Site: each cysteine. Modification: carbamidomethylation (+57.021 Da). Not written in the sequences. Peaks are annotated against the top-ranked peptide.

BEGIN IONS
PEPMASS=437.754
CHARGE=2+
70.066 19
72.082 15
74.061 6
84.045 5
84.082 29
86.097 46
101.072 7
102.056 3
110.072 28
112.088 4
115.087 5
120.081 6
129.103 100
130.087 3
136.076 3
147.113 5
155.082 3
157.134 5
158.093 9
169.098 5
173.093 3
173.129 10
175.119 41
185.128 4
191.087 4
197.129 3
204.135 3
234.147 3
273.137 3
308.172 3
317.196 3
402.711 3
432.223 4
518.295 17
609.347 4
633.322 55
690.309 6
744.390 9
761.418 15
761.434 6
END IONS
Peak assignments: immonium T = 74.06, immonium E-H2O = 84.05, immonium K-NH3 = 84.08, immonium L/I = 86.10, immonium E = 102.06, immonium R-NH3 = 112.09, y(1)-NH3 = 158.09, y(1) = 175.12, y(4) = 518.30, y(5) = 633.32, y(6)-NH3 = 744.39, y(6) = 761.42
Interpretation: LKDTLER, very strong
Modifications: none; Formula: C37H67N11O13; Calculated monoisotopic mass: 873.4920 Da; Backbone bonds with an ion: 4 of 6; Protein: Carboxyvinyl-carboxyphosphonate phosphorylmutase (bcpA1, A0ABY3YUX1); Residues: 186-192; Measured neutral mass: 873.493 Da; Residues the ladder does not order: T4-E6

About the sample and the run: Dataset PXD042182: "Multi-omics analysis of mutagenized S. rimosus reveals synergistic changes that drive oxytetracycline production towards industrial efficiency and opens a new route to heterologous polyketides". organism=Streptomyces rimosus subsp. rimosus. Conditions of this sample: material: cells. The protease used was trypsin. The spectra were recorded on Q Exactive HF. Note that fragments of known charge are reported as if singly charged.